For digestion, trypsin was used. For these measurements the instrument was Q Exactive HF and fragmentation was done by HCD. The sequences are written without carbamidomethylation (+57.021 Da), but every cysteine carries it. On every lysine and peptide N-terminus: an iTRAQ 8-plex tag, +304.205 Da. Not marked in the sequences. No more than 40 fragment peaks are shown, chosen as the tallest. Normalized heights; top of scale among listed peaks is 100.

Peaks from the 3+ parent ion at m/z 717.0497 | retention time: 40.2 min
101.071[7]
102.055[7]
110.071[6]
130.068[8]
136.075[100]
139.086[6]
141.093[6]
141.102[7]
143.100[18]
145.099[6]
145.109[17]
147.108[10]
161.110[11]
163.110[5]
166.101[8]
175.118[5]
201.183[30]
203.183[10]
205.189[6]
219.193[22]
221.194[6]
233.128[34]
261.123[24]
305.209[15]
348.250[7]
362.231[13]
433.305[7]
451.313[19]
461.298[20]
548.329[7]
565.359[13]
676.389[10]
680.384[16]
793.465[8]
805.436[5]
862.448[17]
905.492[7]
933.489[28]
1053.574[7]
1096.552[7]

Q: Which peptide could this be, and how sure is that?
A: GVSQEGAYPYIDNK
Confidence: high, 99%

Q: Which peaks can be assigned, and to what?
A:
m/z 101.07: Imm-Q
m/z 102.06: Imm-E
m/z 136.08: Imm-Y
m/z 233.13: YP-CO internal
m/z 261.12: YP internal
m/z 305.21: cleaved tag
m/z 362.23: b1
m/z 433.31: a2
m/z 451.31: y1
m/z 461.30: b2
m/z 548.33: b3
m/z 565.36: y2
m/z 676.39: b4
m/z 680.38: y3
m/z 793.47: y4
m/z 805.44: b5
m/z 862.45: b6
m/z 905.49: a7
m/z 933.49: b7
m/z 1053.57: y6
m/z 1096.55: b8